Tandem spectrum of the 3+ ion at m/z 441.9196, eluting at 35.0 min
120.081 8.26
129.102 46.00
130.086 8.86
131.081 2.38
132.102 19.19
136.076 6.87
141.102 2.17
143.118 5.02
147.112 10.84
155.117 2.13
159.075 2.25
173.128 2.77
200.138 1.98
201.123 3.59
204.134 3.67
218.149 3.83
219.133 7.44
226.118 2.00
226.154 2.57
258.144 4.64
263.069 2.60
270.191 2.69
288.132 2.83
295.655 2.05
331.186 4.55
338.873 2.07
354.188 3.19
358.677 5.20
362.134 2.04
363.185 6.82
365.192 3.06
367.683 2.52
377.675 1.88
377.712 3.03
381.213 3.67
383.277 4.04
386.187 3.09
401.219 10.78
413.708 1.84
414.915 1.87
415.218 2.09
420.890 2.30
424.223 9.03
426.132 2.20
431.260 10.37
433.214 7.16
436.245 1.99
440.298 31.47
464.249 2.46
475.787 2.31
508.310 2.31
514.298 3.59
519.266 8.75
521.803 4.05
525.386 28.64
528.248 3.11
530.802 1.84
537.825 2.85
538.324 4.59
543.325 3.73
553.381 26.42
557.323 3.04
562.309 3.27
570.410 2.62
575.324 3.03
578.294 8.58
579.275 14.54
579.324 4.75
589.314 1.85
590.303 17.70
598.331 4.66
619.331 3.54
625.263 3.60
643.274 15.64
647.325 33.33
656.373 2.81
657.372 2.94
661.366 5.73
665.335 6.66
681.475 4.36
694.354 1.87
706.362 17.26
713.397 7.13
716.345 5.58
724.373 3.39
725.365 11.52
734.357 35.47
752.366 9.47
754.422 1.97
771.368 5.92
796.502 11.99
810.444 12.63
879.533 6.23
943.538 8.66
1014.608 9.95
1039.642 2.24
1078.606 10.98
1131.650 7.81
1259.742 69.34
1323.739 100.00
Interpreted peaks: parent at 1323.739 | y1-H2O at 129.102 | b4 at 440.298 | a5 at 525.386 | b5 at 553.381 | y5 at 643.274 | y5-CH4SO at 579.275 | b7 at 796.502 | y1 at 147.112 | y1-NH3 at 130.086 | y9-NH3 2+ at 519.266 | b8 at 943.538 | immonium Y at 136.076 | b8-CH4SO at 879.533 | y6 at 771.368 | b6 at 681.475 | b3 at 383.277 | y2 at 218.149 | y3 at 381.213 | y5-H2O at 625.263 | y2-NH3 at 201.123 | y6-CH4SO 2+ at 354.188 | y4 at 528.248 | y6 2+ at 386.187 | y10-H2O 2+ at 575.324 | b2 at 270.191 | y4-CH4SO at 464.249 | int. DM(+15.99)Y at 426.132 | parent-NH3 3+ at 436.245 | y2-H2O at 200.138 | y6-NH3 2+ at 377.675
Leading candidate: RLIGIKDM(+15.99)YAK
Posterior probability: 99%
PTMs: oxidation on M8
Chemical formula: C59H102N16O16S
Theoretical neutral mass: 1322.7380 Da
Error: -0.8 ppm
Share of listed intensity explained: 44%
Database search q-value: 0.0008
Taxon: Homo sapiens

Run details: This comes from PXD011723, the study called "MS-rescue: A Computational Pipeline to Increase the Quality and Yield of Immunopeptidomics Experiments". Origin (species): Homo sapiens. Protease: none. Instrument | Orbitrap Fusion Lumos.